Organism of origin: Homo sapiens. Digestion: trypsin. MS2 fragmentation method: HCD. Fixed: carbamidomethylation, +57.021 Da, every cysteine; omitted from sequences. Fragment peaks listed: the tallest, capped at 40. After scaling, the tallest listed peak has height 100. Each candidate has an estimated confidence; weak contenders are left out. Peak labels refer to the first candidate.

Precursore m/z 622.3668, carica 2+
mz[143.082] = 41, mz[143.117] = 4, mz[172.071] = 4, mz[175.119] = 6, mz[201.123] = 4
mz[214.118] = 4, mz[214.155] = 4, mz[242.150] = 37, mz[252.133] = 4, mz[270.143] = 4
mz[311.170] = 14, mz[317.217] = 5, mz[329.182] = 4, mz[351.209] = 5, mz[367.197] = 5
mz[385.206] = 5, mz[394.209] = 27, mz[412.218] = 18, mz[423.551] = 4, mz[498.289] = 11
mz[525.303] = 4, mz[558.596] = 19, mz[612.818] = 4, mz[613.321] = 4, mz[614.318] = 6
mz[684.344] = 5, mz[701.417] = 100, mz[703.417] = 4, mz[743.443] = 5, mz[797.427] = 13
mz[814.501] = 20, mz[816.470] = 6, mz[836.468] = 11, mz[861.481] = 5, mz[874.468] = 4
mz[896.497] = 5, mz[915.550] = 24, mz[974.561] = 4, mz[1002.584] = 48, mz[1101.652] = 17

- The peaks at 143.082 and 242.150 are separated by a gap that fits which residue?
  The spacing comes out at 99.068. That corresponds to valine (V), residue mass 99.068.

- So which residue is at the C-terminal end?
  It is lysine (K).

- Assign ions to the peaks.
  y3 +LGK 317.22
y7 701.42
y7++ 351.21
y8 +L 814.50
y9 +T 915.55
y10 +S 1002.58
y11 +V 1101.65
b1 +(carb)-V 143.08
b2 +V 242.15
b3 +S 329.18
b3-H2O 311.17
b4-H2O 412.22
b5-H2O 525.30
a2 214.16
internal-TV 201.12
internal-PSTV 385.21
internal-PSTVL 498.29

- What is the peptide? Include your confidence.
  (carb)-VVSTLPSTVLGK, 0.99

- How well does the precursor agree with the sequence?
  With a calculated m/z of 622.3665, the error comes to +0.6 ppm.

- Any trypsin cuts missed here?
  Count: 0.

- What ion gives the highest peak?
  Ion y7 is the peak at m/z 701.417: the last 7 residues (PSTVLGK), charge 1+.